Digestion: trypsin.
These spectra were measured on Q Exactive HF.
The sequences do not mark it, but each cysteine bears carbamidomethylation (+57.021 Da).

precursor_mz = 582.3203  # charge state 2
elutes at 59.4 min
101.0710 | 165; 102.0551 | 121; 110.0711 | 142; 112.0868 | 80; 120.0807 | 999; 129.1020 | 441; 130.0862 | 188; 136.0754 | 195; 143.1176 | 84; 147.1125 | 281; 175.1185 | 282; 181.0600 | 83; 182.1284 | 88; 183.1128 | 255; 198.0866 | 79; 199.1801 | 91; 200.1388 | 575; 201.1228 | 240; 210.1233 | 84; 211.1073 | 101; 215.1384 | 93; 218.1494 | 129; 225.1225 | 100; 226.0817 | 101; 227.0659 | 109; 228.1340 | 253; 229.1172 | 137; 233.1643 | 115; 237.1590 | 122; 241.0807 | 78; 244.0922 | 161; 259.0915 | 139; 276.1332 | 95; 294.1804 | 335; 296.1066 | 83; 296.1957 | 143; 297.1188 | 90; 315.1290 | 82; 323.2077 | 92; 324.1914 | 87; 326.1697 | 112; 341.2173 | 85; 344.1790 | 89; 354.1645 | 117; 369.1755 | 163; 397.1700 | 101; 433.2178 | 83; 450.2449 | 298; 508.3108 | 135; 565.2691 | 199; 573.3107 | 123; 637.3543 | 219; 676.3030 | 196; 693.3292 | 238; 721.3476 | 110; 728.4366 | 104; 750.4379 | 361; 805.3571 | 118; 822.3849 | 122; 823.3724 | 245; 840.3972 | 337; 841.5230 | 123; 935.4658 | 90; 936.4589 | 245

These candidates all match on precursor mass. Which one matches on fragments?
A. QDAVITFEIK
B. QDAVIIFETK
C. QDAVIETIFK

C; QDAVIETIFK.

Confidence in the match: 99%
Peaks accounted for: 101.07: a1, 102.06: imm(E), 120.08: imm(F), 129.10: y1-H2O, 130.09: y1-NH3, 147.11: y1, 226.08: b2-H2O, 227.07: b2-NH3, 244.09: b2, 294.18: y2, 297.12: b3-H2O, 315.13: b3, 326.17: internal IET-H2O, 344.18: internal IET, 397.17: b4-NH3, 508.31: y4, 573.31: precursor-H2O 2+, 637.35: y5, 750.44: y6